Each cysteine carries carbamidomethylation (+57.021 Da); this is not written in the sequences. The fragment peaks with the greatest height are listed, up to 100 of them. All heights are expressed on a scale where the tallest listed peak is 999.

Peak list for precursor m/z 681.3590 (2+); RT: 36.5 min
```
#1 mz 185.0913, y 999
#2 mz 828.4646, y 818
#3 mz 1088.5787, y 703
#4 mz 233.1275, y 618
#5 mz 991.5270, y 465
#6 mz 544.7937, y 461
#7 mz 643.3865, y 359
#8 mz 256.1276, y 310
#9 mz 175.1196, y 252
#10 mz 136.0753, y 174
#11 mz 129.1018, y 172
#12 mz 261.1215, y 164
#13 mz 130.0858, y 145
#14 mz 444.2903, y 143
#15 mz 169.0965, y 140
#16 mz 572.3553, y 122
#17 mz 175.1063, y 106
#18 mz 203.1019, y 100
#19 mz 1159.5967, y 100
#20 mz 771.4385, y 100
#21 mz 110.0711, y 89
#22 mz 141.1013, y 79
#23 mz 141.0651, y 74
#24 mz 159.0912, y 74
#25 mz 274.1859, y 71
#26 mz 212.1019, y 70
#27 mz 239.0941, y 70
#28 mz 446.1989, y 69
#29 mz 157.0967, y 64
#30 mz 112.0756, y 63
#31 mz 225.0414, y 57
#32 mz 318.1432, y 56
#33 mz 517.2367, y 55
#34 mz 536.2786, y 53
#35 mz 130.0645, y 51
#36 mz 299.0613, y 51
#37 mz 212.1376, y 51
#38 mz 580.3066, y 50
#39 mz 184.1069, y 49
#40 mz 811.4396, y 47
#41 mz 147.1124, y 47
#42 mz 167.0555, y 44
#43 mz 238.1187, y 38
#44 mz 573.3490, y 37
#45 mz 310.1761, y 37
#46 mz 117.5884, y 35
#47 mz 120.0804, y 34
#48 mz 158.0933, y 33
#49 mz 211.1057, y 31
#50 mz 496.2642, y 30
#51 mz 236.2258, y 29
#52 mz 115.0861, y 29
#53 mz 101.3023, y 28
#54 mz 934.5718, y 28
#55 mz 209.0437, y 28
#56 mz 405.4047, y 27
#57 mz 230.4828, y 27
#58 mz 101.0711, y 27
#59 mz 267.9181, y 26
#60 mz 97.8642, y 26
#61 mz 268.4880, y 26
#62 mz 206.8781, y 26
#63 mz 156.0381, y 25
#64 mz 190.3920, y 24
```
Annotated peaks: 175.1196 (y1) | 274.1859 (y2) | 444.2903 (y4) | 643.3865 (y6) | 771.4385 (y7) | 828.4646 (y8) | 991.5270 (y9) | 496.2642 (y9(2+)) | 1088.5787 (y10) | 544.7937 (y10(2+)) | 580.3066 (y11(2+)) | 203.1019 (b2) | 158.0933 (y1-NH3) | 811.4396 (y8-NH3) | 536.2786 (y10-NH3(2+)) | 185.0913 (b2-H2O) | 256.1276 (b3-H2O) | 175.1063 (a2) | 141.1013 (AP-CO internal) | 169.0965 (AP internal) | 233.1275 (PY-CO internal) | 261.1215 (PY internal) | 318.1432 (PYG internal) | 446.1989 (PYGQ internal) | 517.2367 (PYGQA internal) | 101.0711 (imm(Q)) | 136.0753 (imm(Y))
Putative peptide: TTAPYGQAQGIVR 0.99
Modified residues: none | Molecular formula: C59H96N18O19 | Theoretical neutral mass: 1360.7099 Da | Intensity explained: 77% | Cleavages seen: 9 of 12 | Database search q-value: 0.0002 | Species: Nitrospira moscoviensis

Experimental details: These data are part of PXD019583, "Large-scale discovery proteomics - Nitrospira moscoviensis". Origin (species): Nitrospira moscoviensis. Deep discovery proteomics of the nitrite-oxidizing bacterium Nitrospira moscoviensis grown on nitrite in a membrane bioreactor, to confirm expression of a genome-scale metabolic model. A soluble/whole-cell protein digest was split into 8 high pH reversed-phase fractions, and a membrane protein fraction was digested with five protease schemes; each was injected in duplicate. Soluble proteins: bead/sonication lysis, TCA precipitation, urea, DTT/IAM, trypsin, high pH RP fractionation (8 fractions). Membranes: French press, ultracentrifugation, DDM solubilisation, LysC/trypsin/chymotrypsin digests, Oasis HLB. Nano-LC DDA on Q Exactive Plus, duplicate injections. The sample: run type: fraction series; strain: M-1; genome: NZ_CP011801.1; material: cells; medium: NOB mineral salts medium with nitrite; setting: membrane bioreactor, steady state; extract: soluble protein fraction, high pH reversed-phase fractionated; fraction: high pH fraction 3. Peptides were generated by digestion with trypsin.